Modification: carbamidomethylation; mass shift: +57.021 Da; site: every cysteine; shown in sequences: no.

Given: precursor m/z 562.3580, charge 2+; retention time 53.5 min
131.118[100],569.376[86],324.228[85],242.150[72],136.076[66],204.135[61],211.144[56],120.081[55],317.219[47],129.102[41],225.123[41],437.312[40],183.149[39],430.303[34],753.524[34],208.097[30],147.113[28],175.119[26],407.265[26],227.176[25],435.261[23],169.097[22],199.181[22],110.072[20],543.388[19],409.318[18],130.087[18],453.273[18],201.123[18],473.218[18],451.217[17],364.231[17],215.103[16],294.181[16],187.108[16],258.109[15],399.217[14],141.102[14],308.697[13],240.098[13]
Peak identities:
147.113 → y(1)
204.135 → y(2)
317.219 → y(3)
430.303 → y(4)
543.388 → y(5)
753.524 → y(7)
242.150 → b(2)
129.102 → y(1)-H2O
130.087 → y(1)-NH3
187.108 → y(2)-NH3
225.123 → b(2)-NH3
451.217 → b(4)-NH3
324.228 → internal-PLL
437.312 → internal-PLLL
453.273 → internal-EPLL
Assignment: LQEPLLLLGK, 0.99
PTMs: none; Calculated monoisotopic mass: 1122.7012 Da; Precursor mass error: +0.2 ppm; Matched intensity: 43%; Bonds covered: 7 of 9; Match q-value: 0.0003; Protein match: Small ribosomal subunit protein uS9 (RpS16, Q9W237); Residues whose order the peaks leave open: L1-Q2, P4-L5

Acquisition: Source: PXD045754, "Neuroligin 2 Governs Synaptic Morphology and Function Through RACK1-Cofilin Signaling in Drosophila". Origin (species): Drosophila melanogaster. Sample details: extract: affinity pull-down. Proteins were cut into peptides with trypsin. For these measurements the instrument was Q Exactive and fragmentation was done by HCD.